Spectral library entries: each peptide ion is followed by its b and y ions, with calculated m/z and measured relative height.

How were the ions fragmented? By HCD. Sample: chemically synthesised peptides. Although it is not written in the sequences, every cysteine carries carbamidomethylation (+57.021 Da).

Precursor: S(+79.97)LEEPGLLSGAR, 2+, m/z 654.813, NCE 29
175.12	3	y1
246.16	3	y2
281.09	8	b2
303.18	3	y3
385.73	14	y8++
390.21	11	y4
410.13	12	b3
450.25	2	y9++
503.29	10	y5
616.38	2	y6
673.40	6	y7
770.45	100	y8
899.49	34	y9
1028.54	9	y10

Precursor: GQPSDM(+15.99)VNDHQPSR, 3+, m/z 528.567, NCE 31
175.12	3	y1
186.09	32	b2
312.66	3	y5++
359.20	29	y3
427.20	3	y7++
476.73	2	y8++
487.26	10	y4
550.25	8	y9++
607.76	11	y10++
624.32	12	y5
651.28	24	y11++
699.81	100	y12++
739.35	4	y6
853.39	10	y7
952.46	4	y8

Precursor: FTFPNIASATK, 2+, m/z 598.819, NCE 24
249.12	28	b2
396.19	3	b3
401.23	21	y8++
406.23	3	y4
474.76	76	y9++
477.27	6	y5
525.28	2	y10++
704.39	5	y7
720.37	1	b6
801.45	100	y8
948.51	41	y9
1049.56	7	y10

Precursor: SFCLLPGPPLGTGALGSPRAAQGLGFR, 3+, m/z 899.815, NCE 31
235.11	1	b2
395.14	13	b3
508.22	8	b4
621.31	3	b5
808.44	1	y17++
913.51	3	y19++
962.03	5	y20++
990.54	5	y21++
1039.07	100	y22++
1095.61	5	y23++
1152.15	2	y24++

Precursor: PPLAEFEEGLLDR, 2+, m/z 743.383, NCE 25
175.12	25	y1
195.11	2	b2
290.15	2	y2
308.20	12	b3
379.23	12	b4
403.23	2	y3
508.28	15	b5
573.34	18	y5
646.33	3	y11++
655.34	4	b6
694.86	100	y12++
702.38	15	y6
784.39	11	b7
831.42	11	y7
913.43	11	b8
978.49	25	y8
1083.54	7	b10
1107.53	16	y9
1178.57	24	y10
1196.62	4	b11
1291.65	13	y11
1311.65	19	b12
1388.71	15	y12

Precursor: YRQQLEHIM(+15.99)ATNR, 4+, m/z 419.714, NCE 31
160.59	4	b2++
175.12	59	y1
195.61	4	y3++
224.62	24	b3++
288.65	10	b4++
289.16	69	y2
320.17	78	b2
361.19	16	y6++
390.21	67	y3
429.72	88	y7++
448.23	55	b3
461.25	100	y4
463.23	14	b11+++
478.24	53	b7++
494.24	55	y8++
504.93	63	y12+++
534.78	12	b8++
550.78	43	y9++
576.29	69	b4
608.28	94	y5
643.82	4	b10++
689.37	4	b5
721.37	53	y6
751.36	4	b12++
818.42	14	b6
858.43	4	y7

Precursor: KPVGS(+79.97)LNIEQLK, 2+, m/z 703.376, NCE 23
147.11	34	y1
226.15	81	b2
260.20	35	y2
325.22	19	b3
382.24	18	b4
388.26	31	y3
517.30	40	y4
573.78	18	b10++
630.32	22	b11++
639.33	100	y11++
744.43	27	y6
776.37	18	b7
857.51	30	y7
889.45	31	b8
1018.50	46	b9
1081.53	32	y9
1146.56	38	b10
1180.60	68	y10
1259.64	44	b11
1277.65	24	y11